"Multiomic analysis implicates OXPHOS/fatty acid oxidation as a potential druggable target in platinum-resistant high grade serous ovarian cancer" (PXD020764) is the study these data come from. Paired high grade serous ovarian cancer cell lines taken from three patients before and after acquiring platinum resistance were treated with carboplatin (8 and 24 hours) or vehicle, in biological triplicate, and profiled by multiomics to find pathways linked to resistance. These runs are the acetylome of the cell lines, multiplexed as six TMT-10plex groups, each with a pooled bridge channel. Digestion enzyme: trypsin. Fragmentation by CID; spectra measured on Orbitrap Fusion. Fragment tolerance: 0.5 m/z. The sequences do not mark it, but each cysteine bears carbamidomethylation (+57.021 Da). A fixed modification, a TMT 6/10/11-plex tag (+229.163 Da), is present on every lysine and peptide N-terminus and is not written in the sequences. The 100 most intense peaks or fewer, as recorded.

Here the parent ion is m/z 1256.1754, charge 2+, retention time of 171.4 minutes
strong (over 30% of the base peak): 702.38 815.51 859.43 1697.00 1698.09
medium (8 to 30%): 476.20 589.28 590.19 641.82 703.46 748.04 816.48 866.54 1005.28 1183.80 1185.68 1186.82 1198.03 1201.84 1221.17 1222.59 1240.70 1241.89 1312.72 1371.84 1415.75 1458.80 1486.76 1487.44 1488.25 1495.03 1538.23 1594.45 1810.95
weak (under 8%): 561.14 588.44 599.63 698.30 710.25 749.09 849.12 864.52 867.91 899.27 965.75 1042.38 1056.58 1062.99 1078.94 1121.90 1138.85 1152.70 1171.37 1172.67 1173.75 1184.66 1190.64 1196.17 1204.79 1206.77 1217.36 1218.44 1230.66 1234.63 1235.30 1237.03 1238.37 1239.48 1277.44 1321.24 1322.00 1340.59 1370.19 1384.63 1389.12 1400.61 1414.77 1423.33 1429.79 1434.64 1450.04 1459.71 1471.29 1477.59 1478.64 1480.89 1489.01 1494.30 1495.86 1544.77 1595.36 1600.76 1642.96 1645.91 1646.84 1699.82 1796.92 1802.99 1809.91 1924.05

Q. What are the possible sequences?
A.
#1 DMIILPEMVGSMVGVYNGK (confidence 99%)

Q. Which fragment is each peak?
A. 476.20 [b2], 589.28 [b3], 590.19 [b3 iso1], 702.38 [b4], 703.46 [b4 iso1], 815.51 [b5], 816.48 [b5 iso1], 849.12 [y14^2], 866.54 [y6], 1172.67 [b8], 1173.75 [b8 iso1], 1183.80 [y9], 1184.66 [y9 iso1], 1222.59 [y10-H2O], 1240.70 [y10], 1241.89 [y10 iso1], 1415.75 [b11], 1645.91 [b13], 1646.84 [b13 iso1], 1697.00 [y14], 1809.91 [y15]